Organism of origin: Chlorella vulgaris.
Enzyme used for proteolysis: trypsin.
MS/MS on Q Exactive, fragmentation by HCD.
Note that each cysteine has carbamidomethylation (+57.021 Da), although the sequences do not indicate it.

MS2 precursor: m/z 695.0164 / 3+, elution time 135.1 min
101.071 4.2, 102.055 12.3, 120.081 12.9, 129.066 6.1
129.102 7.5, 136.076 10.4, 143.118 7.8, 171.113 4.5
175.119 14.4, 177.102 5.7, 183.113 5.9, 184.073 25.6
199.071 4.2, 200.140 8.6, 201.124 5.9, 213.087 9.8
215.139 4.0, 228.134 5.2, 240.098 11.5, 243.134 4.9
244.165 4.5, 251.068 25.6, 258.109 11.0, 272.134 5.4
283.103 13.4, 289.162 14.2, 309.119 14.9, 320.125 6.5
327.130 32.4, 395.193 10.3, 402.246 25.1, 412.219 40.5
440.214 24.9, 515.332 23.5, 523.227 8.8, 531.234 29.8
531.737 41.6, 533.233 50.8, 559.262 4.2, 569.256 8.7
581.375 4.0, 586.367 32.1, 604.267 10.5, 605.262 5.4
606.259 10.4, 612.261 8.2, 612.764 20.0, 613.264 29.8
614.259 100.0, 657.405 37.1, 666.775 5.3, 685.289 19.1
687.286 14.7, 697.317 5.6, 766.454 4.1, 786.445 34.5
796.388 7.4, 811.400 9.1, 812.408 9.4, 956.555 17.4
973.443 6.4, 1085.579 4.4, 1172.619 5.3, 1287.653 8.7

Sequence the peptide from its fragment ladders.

The precursor's neutral mass is 2082.027 Da, given m/z 695.0164 and charge 3+.

y ladder, read from the C-terminal end, beginning with water plus a proton (19.018):
y1 175.119: +156.101 = R
y2 289.162: +114.043 = N
y3 402.246: +113.084 = L/I
y4 515.332: +113.086 = L/I
y5 586.367: +71.035 = A
y6 657.405: +71.038 = A
y7 786.445: +129.040 = E
y9 956.555: +170.110 = maybe A + V, or G + L/I; order not shown
y11 1172.619: +216.064 = maybe D + T, or E + S; order not shown
y12 1287.653: +115.034 = D
Going from the last y ion to the whole peptide (MH+): 795.38 = a gap (residues unknown)

The b-ion series, read from the N-terminus, with a start of 1.007 (one proton):
b2 213.087: +212.080 = maybe D + P; order not shown
b3 327.130: +114.043 = N
b4 440.214: +113.084 = L/I
b5 569.256: +129.042 = E
b6 697.317: +128.061 = Q
b7 796.388: +99.071 = V

Sequence with mass gaps: [gap 212.080]NLEQVD[gap 216.064][gap 170.110]EAALLNR. L is written for L/I.

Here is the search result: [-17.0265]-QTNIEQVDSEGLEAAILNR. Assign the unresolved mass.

[-17.0265]-QT accounts for the 212.080 gap (calc. 212.080).
SE accounts for the 216.064 gap (calc. 216.075).
GL accounts for the 170.110 gap (calc. 170.106).
Whole peptide: calculated 2082.023 Da, measured 2082.027.

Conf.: 99%
Ions assigned:
- 175.119: y1
- 289.162: y2
- 402.246: y3
- 515.332: y4
- 586.367: y5
- 657.405: y6
- 786.445: y7
- 956.555: y9
- 1172.619: y11
- 1287.653: y12
- 213.087: b2
- 327.130: b3
- 440.214: b4
- 569.256: b5
- 697.317: b6
- 796.388: b7
- 272.134: y2-NH3
- 309.119: b3-H2O
- 412.219: a4
- 101.071: immonium Q
- 102.055: immonium E